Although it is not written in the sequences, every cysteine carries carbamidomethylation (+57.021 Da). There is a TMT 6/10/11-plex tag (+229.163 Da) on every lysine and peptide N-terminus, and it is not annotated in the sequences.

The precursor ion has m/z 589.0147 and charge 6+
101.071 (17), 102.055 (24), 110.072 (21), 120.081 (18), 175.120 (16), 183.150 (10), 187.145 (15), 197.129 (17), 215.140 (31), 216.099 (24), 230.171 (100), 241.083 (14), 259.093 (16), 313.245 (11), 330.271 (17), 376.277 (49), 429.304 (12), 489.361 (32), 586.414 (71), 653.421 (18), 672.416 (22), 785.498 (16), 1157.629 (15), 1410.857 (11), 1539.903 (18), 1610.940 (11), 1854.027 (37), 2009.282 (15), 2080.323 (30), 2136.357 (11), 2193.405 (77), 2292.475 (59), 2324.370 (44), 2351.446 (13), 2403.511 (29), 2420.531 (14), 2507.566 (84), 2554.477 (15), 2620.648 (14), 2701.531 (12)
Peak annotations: y1 (376.277), y2 (489.361), y3 (586.414), b4 (672.416), b5 (785.498), b8 (1410.857), b9 (1539.903), b10 (1610.940), b12 (1854.027), b14 (2324.370), b17 (2701.531), b16-H2O (2554.477), Q immonium (101.071), E immonium (102.055), H immonium (110.072), F immonium (120.081), whole tag (230.171)
Ranked matches:
  SILEIMHKEAQDIKFTEEIPLK, 99%
Theoretical neutral mass: 3528.0449 Da
Mass error: -0.1 ppm
Explained intensity: 48%
Backbone bonds with an ion: 11 of 21
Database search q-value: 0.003
Source protein: Insulin-like growth factor 2 mRNA-binding protein 3 (IGF2BP3, O00425)
Taxon: Homo sapiens
Measured neutral mass: 3528.045 Da
Order taken from the database: S1-E4, M6-K8, Q11-D12, I13-K14, F15-E17, E18-I19

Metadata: The origin of the sample is Homo sapiens. Experimental condition: strain: iPSC line with NKX2-1 GFP and SFTPC tdTomato reporters; material: iPSC-derived alveolar epithelial type 2 cells; genotype: doxycycline-inducible KRAS G12D in AAVS1; extract: whole proteome; tmt mix: doxycycline vs vehicle. Digestion was done with trypsin. Analysis was carried out on Q Exactive HF-X. Peaks come from MaxQuant's processed lists, in which most multiply charged fragments are given as 1+.